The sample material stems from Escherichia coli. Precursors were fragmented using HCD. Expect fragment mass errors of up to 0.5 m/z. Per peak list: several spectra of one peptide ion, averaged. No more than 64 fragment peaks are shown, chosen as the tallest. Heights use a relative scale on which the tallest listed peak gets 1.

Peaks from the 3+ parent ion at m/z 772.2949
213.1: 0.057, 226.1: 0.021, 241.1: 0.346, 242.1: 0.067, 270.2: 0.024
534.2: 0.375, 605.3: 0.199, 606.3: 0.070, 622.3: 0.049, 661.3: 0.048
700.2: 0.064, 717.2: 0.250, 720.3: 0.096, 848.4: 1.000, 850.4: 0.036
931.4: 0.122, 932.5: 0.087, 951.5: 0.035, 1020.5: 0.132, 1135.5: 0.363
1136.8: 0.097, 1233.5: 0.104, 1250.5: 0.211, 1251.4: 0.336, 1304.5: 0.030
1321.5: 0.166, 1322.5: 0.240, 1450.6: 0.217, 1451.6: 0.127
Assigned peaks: y5 = 622.3 | b4 = 534.2 | b5 = 605.3 | b7 = 848.4 | b9 = 1020.5 | b10 = 1135.5 | b11 = 1250.5 | b12 = 1321.5 | b12++ = 661.3 | b13 = 1450.6 | b8-H2O = 931.4 | b11-NH3 = 1233.5 | b12-NH3 = 1304.5 | b13-H2O++ or b13-NH3++ = 717.2 | b5 isotope = 606.3 | b8-H2O isotope = 932.5 | b13 isotope = 1451.6
Matches:
1) RDDFANETADDAEAGDSEEEE (confidence 90%)
PTMs: none
Cleavages seen: 9 of 20
Taxon: Escherichia coli
Order not shown by the fragments: R1-F4, N6-E7, T8-A9, A14-D16, S17-E21